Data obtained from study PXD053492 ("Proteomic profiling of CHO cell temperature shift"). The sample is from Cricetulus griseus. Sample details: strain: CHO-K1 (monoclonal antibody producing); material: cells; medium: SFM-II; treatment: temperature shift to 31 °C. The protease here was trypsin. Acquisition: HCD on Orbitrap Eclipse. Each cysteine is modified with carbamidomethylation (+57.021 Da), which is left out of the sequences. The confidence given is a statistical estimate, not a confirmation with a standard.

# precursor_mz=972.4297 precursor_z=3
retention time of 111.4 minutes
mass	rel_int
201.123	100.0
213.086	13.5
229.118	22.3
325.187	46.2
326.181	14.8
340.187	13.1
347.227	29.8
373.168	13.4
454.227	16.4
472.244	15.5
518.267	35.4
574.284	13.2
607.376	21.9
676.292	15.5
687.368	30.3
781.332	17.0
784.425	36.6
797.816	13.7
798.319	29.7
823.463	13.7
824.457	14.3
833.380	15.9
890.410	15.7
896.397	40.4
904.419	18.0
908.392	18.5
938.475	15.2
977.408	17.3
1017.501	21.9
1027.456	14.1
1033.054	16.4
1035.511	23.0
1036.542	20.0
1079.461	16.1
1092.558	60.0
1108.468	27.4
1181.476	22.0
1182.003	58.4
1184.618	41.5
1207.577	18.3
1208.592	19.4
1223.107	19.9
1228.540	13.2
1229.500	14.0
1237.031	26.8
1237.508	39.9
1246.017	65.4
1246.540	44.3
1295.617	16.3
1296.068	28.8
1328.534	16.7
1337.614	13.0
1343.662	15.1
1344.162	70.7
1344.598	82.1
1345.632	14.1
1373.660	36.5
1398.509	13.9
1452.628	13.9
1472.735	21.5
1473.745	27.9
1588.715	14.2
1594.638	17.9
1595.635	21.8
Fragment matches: -
Ranking: unidentified
Measured neutral mass: 2914.267 Da